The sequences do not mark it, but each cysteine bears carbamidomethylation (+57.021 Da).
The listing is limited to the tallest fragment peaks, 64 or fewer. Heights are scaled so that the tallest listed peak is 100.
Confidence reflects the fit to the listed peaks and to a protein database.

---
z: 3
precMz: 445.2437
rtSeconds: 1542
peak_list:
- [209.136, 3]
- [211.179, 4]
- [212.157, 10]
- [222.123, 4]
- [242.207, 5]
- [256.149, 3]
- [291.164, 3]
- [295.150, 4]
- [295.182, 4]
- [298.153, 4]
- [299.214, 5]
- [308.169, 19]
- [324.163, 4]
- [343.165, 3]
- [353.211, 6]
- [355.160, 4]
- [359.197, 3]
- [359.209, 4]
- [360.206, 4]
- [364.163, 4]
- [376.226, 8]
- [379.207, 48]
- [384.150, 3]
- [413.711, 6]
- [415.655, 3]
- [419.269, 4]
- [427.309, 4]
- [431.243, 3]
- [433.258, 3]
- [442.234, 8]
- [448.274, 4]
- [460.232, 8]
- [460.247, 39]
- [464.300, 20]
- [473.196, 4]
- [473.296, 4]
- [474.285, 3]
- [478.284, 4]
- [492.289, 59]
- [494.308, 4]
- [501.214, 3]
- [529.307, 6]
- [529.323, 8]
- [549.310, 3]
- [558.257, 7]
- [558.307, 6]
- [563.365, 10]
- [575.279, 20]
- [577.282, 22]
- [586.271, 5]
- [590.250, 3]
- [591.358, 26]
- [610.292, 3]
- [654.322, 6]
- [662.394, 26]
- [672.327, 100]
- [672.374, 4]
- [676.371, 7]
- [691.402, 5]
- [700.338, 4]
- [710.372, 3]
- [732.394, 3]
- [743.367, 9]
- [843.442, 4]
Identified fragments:
  359.197 y3 +SPR
  460.247 y4 +T
  575.279 y5 +D
  672.327 y6 +P
  743.367 y7 +A
  308.169 b3 +HGI
  379.207 b4 +A
  492.289 b5 +I
  591.358 b6 +V
  662.394 b7 +A
  442.234 y4-H2O
  654.322 y6-H2O
  474.285 b5-H2O
  563.365 a6
Rank 1: HGIAIVAPDTSPR, 99%
Mods: none | Formula: C58H96N18O18 | Monoisotopic mass: 1332.7150 Da | Mass error: -4.3 ppm | Matched intensity: 59% | From protein: S-formylglutathione hydrolase (CCNA_02600, A0A0H3CB24) | Taxon: Caulobacter vibrioides | Order taken from the database: H1-I3, S11-R13

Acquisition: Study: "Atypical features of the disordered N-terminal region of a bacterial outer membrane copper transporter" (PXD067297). The biological source of the sample is Caulobacter vibrioides NA1000. Recorded for this sample: strain: NA1000; medium: PYE. Proteolytic enzyme: trypsin. MS used: timsTOF Pro.